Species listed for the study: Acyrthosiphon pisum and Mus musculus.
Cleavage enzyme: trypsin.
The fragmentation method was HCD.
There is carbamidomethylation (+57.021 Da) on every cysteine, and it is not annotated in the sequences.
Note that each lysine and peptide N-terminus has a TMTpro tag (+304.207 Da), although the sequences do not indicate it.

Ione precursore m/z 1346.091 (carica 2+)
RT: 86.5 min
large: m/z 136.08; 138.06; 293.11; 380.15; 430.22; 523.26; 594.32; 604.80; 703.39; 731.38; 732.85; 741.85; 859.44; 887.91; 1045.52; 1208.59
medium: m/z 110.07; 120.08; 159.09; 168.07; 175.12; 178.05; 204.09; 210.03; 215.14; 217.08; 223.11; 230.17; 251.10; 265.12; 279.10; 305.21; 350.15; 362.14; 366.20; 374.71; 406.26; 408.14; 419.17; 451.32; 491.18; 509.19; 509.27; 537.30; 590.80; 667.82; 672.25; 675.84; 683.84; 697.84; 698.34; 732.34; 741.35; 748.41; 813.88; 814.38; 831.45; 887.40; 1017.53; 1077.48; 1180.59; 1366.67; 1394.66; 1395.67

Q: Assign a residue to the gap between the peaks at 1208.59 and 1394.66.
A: Subtraction gives 186.07, which matches the residue mass of tryptophan (W) (186.08).

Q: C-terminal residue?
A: Leucine or isoleucine (L/I).

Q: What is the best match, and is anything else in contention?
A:
* TMGHQWYWSYEYTDYEDL | 99%

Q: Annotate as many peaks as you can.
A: [(110.07, "imm. H"), (136.08, "imm. Y"), (159.09, "imm. W"), (305.21, "tag ion"), (362.14, "internal SYE-18"), (380.15, "internal SYE"), (406.26, "b1"), (408.14, "internal DYE"), (509.19, "internal EYTD"), (537.30, "b2"), (594.32, "b3"), (703.39, "a4"), (731.38, "b4"), (732.34, "b9-18^2"), (732.85, "b9-18^2+i"), (741.35, "b9^2"), (741.85, "b9^2+i"), (813.88, "b10-18^2"), (814.38, "b10-18^2+i"), (831.45, "a5"), (859.44, "b5"), (887.40, "b11^2"), (887.91, "b11^2+i"), (1017.53, "a6"), (1045.52, "b6"), (1180.59, "a7"), (1208.59, "b7"), (1366.67, "a8"), (1394.66, "b8"), (1395.67, "b8+i")]

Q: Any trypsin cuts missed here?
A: Missed cleavages: none.

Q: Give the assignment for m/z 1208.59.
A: Ion: b7. m/z: 1208.59. Corresponds to the first 7 residues (TMGHQWY), charge 1+.